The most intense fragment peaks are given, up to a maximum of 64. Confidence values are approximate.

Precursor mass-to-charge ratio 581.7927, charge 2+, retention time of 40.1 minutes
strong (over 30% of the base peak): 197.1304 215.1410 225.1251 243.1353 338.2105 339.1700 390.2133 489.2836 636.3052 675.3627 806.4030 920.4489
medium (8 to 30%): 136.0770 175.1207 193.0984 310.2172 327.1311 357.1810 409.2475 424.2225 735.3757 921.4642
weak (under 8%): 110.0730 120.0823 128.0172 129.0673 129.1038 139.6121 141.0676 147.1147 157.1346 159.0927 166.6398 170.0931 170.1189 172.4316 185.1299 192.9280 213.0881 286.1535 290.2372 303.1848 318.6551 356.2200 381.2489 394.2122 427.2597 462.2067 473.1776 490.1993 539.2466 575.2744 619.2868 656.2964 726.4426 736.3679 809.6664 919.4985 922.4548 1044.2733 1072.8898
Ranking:
#1 EINMWVSQR: secure
Precursor mass error: +9.3 ppm
Protein's organism: Homo sapiens
Observed mass: 1161.571 Da
Order not shown by the fragments: E1-I2
Annotation:
imm. W	159.0927
y1	175.1207
a2	215.1410
b2-H2O	225.1251
b2	243.1353
y2-NH3	286.1535
y2	303.1848
b3-H2O	339.1700
b3	357.1810
y3	390.2133
y4	489.2836
b5-H2O	656.2964
y5	675.3627
y6	806.4030
y7	920.4489

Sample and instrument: The sample originates from Homo sapiens. Peptide fragmentation: HCD.